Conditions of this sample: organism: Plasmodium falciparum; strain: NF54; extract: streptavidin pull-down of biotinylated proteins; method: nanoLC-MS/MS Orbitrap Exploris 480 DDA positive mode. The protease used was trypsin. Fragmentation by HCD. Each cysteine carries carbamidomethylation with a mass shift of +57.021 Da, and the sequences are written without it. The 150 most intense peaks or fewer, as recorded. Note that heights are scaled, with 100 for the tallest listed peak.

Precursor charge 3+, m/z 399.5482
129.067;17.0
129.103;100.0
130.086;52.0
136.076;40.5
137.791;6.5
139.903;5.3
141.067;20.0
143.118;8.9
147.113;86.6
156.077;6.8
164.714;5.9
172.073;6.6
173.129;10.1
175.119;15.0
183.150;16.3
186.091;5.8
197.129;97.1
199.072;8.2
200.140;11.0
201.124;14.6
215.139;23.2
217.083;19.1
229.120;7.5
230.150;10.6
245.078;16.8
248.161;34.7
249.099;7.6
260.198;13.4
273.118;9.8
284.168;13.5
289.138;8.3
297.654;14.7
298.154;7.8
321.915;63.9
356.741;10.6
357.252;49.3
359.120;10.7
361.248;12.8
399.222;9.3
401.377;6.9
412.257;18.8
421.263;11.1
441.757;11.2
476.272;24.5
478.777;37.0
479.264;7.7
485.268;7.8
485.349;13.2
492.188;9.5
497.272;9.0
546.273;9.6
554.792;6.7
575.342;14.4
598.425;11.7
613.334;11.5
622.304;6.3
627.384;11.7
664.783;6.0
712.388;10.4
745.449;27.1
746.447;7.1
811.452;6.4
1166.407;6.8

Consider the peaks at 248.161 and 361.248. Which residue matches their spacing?
Delta = 113.087; match: leucine or isoleucine (L/I) (residue mass 113.084).

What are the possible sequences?
1. ANEHGIVDLTK (prob. 99%)

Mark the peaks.
129.103 → y1-H2O+
130.086 → y1-NH3+
147.113 → y1+
186.091 → b2+
230.150 → y2-H2O+
248.161 → y2+
361.248 → y3+
441.757 → y8++
476.272 → y4+
492.188 → b5-NH3+
497.272 → y9-H2O++
554.792 → y10-NH3++
575.342 → y5+
622.304 → b6+
745.449 → y7+
746.447 → y7+ 13C

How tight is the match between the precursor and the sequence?
The m/z should be 399.5472 in theory, so the error is +2.6 ppm.

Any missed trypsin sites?
No, none.

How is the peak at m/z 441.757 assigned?
Assignment for m/z 441.757: y8++, i.e. the last 8 residues (HGIVDLTK), charge 2+.

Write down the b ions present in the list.
b2 and b6.